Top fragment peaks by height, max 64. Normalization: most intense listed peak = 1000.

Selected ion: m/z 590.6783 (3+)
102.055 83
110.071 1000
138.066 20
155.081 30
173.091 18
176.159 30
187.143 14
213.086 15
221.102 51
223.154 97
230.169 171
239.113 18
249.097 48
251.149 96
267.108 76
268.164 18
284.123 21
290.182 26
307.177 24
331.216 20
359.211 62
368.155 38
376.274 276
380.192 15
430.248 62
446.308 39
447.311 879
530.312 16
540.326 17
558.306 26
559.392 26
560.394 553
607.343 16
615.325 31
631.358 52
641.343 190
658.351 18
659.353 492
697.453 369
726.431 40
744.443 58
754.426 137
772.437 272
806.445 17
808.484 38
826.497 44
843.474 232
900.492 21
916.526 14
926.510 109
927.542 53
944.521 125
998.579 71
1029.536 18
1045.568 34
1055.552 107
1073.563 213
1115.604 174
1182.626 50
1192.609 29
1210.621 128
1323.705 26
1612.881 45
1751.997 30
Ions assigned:
376.274: y1 +K[TMT6plex]
447.311: y2 +A
560.394: y3 +L
697.453: y4 +H
826.497: y5 +E
927.542: y6 +T
998.579: y7 +A
359.211: b1 +[TMT6plex]-E
430.248: b2 +A
558.306: b3 +Q
659.353: b4 +T
772.437: b5 +I
843.474: b6 +A
944.521: b7 +T
1073.563: b8 +E
1210.621: b9 +H
1323.705: b10 +L
808.484: y5-18
641.343: b4-18
754.426: b5-18
926.510: b7-18
1055.552: b8-18
1192.609: b9-18
331.216: a1
530.312: a3
631.358: a4
744.443: a5
916.526: a7
1045.568: a8
1182.626: a9
155.081: int AT-18
173.091: int AT
223.154: int HL-28
239.113: int EH-28
249.097: int EH-18
251.149: int HL
267.108: int EH
368.155: int TEH
380.192: int EHL
102.055: immonium E
110.071: immonium H
230.169: tag ion
Plausible peptides: {"[TMT6plex]-EAQTIATEHLAK[TMT6plex]": 0.99}
Calculated mass: 1769.0089 Da | Mass error: +2.4 ppm | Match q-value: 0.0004 | From protein: 14-3-3 domain-containing protein (NEMVEDRAFT_v1g104509, A7S4S2) | Species: Nematostella vectensis | Residues the ladder does not order: none

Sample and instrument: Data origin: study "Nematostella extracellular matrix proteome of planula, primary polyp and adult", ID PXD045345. The sample analysed here came from Nematostella vectensis. Experimental condition: material: decellularized mesoglea (extracellular matrix). Peptides were produced with trypsin as the protease. Which instrument? Q Exactive.